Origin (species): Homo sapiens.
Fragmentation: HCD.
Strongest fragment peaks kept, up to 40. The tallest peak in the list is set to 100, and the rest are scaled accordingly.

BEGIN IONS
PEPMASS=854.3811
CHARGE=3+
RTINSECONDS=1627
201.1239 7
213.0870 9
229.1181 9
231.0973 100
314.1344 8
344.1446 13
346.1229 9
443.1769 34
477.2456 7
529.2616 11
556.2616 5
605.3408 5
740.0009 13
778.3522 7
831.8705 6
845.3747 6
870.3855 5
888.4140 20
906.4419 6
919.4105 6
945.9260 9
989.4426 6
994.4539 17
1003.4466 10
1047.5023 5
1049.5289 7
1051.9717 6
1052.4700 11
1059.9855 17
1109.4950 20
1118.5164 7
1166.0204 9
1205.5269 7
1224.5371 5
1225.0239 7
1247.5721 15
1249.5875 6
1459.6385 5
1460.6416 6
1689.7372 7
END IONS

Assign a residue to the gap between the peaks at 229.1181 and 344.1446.
Here the gap is 115.0265, a match for aspartate (D) with its residue mass of 115.0269.

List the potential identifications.
IDDPTDSKPEDWDKPEHIPDPD (prob. 99%)

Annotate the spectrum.
231.0973: y2 +PD, 346.1229: y3 +D, 443.1769: y4 +P, 556.2616: y5 +I, 919.4105: y8 +PEH, 1047.5023: y9 +K, 1689.7372: y14, 845.3747: y14 2+, 1109.4950: y19 2+, 740.0009: y19 3+, 1224.5371: y21 2+ +DD, 229.1181: b2 +ID, 344.1446: b3 +D, 870.3855: b15 2+, 1003.4466: b17 2+ +EH, 1059.9855: b18 2+ +I, 1166.0204: b20 2+ +PD, 213.0870: y2-H2O, 1051.9717: y18-H2O 2+, 1052.4700: y18-NH3 2+, 1205.5269: b21-H2O 2+, 201.1239: a2, 314.1344: internal DPT, 477.2456: internal PEHI, 529.2616: internal PTDSK